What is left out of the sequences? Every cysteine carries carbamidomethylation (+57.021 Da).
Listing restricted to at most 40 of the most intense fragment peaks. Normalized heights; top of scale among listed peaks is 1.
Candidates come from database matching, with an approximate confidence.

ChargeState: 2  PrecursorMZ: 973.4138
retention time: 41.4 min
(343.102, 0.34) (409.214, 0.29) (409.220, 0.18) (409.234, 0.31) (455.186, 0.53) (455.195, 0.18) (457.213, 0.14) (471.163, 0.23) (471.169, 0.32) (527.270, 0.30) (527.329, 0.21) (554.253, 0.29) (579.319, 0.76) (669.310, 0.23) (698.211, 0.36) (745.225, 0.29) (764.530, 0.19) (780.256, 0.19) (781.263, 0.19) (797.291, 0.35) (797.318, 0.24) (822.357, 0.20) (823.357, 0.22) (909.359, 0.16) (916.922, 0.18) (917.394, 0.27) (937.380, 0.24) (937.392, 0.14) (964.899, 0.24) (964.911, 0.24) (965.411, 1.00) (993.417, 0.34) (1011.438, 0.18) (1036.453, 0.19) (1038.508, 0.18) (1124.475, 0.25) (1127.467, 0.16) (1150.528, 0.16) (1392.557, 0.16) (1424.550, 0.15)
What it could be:
1. NPDQVY[+79.9663]LVDY[+79.9663]GLAYR (98%)
Chemical formula: C82H122N20O31P2
Monoisotopic mass: 1944.8060 Da
Matched intensity: 37%
Bonds covered: 8 of 14
Protein: Serine/threonine-protein kinase VRK1 (VRK1, Q99986)
Protein positions: 189-203
Species: Homo sapiens
Measured neutral mass: 1944.813 Da
Interpreted peaks: 409.220 = y3; 455.186 = b4; 471.163 = int QVY[+79.9663]; 554.253 = b5; 579.319 = y5; 780.256 = b6-NH3; 781.263 = b6-NH3+i; 797.291 = b6; 822.357 = y6; 937.380 = y7; 964.899 = precursor-NH3^2; 1036.453 = y8; 1124.475 = b9; 1392.557 = y10

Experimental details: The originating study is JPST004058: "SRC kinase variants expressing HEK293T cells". Sample organism: Homo sapiens. The peptides result from digestion with trypsin.